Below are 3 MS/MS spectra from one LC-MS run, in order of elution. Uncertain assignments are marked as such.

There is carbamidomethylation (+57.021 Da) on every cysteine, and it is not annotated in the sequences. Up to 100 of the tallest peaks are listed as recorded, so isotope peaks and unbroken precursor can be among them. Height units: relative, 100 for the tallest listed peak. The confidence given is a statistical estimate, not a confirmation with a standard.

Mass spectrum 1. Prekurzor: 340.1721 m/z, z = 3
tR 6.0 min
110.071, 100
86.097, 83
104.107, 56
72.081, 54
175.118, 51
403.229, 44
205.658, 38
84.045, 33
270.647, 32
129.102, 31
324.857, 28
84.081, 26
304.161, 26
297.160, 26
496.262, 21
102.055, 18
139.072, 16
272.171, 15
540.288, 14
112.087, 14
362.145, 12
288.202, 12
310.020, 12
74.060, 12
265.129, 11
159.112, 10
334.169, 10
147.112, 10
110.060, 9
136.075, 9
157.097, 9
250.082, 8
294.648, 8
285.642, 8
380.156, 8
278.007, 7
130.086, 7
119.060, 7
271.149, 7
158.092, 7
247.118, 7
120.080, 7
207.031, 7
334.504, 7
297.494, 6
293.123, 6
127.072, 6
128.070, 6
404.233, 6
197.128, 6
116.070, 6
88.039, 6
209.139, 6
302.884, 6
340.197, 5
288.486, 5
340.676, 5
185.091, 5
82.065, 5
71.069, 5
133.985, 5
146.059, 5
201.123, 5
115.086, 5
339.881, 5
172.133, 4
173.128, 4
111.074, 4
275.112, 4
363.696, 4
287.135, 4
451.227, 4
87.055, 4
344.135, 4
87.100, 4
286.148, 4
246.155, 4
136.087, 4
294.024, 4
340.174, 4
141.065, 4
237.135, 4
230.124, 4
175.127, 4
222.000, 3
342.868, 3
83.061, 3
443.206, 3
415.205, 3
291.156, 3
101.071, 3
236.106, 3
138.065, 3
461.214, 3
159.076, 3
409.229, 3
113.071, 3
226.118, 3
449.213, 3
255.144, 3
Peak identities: imm(V) at 72.081, imm(E-H2O) at 84.045, imm(E) at 102.055, imm(H) at 110.071, imm(H) 13C at 111.074, imm(R-NH3) at 112.087, a1 at 128.070, y1-NH3 at 158.092, y1 at 175.118, a2 at 265.129, y4++ at 270.647, y4++ 13C at 271.149, b2-H2O at 275.112, y2-H2O at 286.148, y2-NH3 at 287.135, y7+++ at 288.486, b2 at 293.123, y2 at 304.161, p-H2O+++ at 334.169, p-H2O+++ 13C at 334.504, p+++ at 340.174, b3-H2O at 362.145, y6++ at 363.696, b3 at 380.156, y3 at 403.229, y3 13C at 404.233, b4-H2O at 461.214, y4 at 540.288
Peptide matches:
1) [Delta:H(2)C(2)]-EHSVHVER, 0.60
2) none of these, 0.40

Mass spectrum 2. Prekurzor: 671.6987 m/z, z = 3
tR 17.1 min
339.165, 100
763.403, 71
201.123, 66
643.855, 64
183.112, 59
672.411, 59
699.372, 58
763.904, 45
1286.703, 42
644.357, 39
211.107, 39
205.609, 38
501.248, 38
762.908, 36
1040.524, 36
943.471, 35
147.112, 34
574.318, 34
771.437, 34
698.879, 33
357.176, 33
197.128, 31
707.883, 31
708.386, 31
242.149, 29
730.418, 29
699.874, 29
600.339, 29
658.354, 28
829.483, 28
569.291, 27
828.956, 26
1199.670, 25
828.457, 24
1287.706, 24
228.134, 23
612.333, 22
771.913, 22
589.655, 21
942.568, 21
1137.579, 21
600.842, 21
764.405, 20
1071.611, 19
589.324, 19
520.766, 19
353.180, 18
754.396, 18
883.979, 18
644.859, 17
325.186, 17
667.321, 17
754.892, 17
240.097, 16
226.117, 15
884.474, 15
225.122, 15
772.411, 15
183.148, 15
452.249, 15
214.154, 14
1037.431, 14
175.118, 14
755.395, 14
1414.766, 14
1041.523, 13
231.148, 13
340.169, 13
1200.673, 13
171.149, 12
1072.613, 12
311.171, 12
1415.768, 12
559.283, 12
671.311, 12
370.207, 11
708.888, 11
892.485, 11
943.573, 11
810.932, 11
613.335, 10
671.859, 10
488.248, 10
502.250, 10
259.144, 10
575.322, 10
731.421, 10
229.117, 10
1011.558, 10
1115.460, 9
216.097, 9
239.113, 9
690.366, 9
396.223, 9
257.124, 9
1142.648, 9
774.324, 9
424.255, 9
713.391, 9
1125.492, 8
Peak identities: y1 at 147.112, b2-NH3 at 211.107, QL-CO internal at 214.154, QS internal at 216.097, b2 at 228.134, QL internal at 242.149, QQ internal at 257.124, b3-NH3 at 339.165, b3-NH3 13C at 340.169, QLQ internal at 370.207, b4-NH3 at 452.249, y6 at 574.318, y6 13C at 575.322, y12++ at 600.339, y12++ 13C at 600.842, y13++ at 643.855, y13++ 13C at 644.357, y13++ 13C2 at 644.859, y14-H2O++ at 698.879, y14-NH3++ at 699.372, y14-NH3++ 13C at 699.874, y14++ at 707.883, y14++ 13C at 708.386, y14++ 13C2 at 708.888, y7-NH3 at 713.391, y7 at 730.418, y7 13C at 731.421, y15-H2O++ at 762.908, y15-NH3++ at 763.403, y15-NH3++ 13C at 763.904, y15-NH3++ 13C2 at 764.405, y15++ at 771.913, y15++ 13C at 772.411, y16++ at 828.457, y16++ 13C at 828.956, y8 at 829.483, y17-NH3++ at 883.979, y17-NH3++ 13C at 884.474, y17++ at 892.485, y9 at 942.568, y9 13C at 943.573, y10 at 1071.611, y10 13C at 1072.613, y11 at 1142.648, y12 at 1199.670, y12 13C at 1200.673, y13 at 1286.703, y13 13C at 1287.706, y14 at 1414.766, y14 13C at 1415.768
Peptide matches:
1) QVQLQQSGAELVRPGSSVK via the M+2 peak, 0.90
Modifications: none | Elemental formula: C85H147N27O29 | Calculated monoisotopic mass: 2010.0858 Da | Order not shown by the fragments: Q1-V2, P14-V18

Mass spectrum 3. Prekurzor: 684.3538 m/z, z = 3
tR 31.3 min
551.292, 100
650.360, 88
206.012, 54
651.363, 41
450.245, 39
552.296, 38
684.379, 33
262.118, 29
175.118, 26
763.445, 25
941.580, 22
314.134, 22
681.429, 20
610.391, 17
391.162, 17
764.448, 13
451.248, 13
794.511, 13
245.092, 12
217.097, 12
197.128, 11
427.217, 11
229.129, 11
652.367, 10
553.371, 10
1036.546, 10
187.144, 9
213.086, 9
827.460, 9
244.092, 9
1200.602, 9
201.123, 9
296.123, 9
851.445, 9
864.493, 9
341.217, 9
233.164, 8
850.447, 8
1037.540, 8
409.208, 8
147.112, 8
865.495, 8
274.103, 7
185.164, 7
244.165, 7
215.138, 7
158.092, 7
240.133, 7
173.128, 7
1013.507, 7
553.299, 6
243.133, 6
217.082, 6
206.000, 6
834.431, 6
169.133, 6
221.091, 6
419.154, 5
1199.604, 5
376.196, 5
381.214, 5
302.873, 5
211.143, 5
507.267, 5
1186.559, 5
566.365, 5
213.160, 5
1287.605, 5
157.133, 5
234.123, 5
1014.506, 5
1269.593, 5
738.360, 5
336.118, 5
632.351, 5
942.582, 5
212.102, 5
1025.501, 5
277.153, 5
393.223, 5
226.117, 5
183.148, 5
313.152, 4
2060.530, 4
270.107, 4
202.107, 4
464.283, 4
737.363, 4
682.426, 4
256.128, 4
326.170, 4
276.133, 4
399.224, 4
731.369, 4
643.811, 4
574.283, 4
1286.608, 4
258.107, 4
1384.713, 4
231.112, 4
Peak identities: y1-NH3 at 158.092, VT-CO internal at 173.128, y1 at 175.118, LV-CO internal at 185.164, TL-CO internal at 187.144, TL-H2O internal at 197.128, VT internal at 201.123, LV internal at 213.160, TL internal at 215.138, DT internal at 217.082, YG internal at 221.091, y2-NH3 at 229.129, a2 at 234.123, NE internal at 244.092, b2-NH3 at 245.092, b2 at 262.118, GDT internal at 274.103, GFA internal at 276.133, LY internal at 277.153, YGD internal at 336.118, y3-NH3 at 376.196, b3 at 391.162, y3 at 393.223, y4 at 450.245, y4 13C at 451.248, y5 at 551.292, y5 13C at 552.296, y5 13C2 at 553.299, y6-H2O at 632.351, b11++ at 643.811, y6 at 650.360, y6 13C at 651.363, y6 13C2 at 652.367, b6 at 737.363, b6 13C at 738.360, y7 at 763.445, y7 13C at 764.448, b7 at 850.447, b7 13C at 851.445, y8 at 864.493, y8 13C at 865.495, b8 at 1013.507, b8 13C at 1014.506, y10 at 1036.546, y10 13C at 1037.540, y11 at 1199.604, y11 13C at 1200.602, b11-NH3 at 1269.593, b11 at 1286.608, b11 13C at 1287.605
Peptide matches:
1) FNEFKALYGDTLVTGFAR via the M+2 peak, 0.99
Modifications: none | Elemental formula: C96H141N23O27 | Calculated monoisotopic mass: 2048.0367 Da | Order not shown by the fragments: F1-N2, F4-A6, G9-D10, F16-A17

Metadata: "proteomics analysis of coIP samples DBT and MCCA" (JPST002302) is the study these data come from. The sample was taken from Mus musculus. Conditions of this sample: genotype: wild type; treatment: anti-MCCA antibody pull-down. Proteins were cut into peptides with trypsin. For these measurements the instrument was Q Exactive and fragmentation was done by HCD.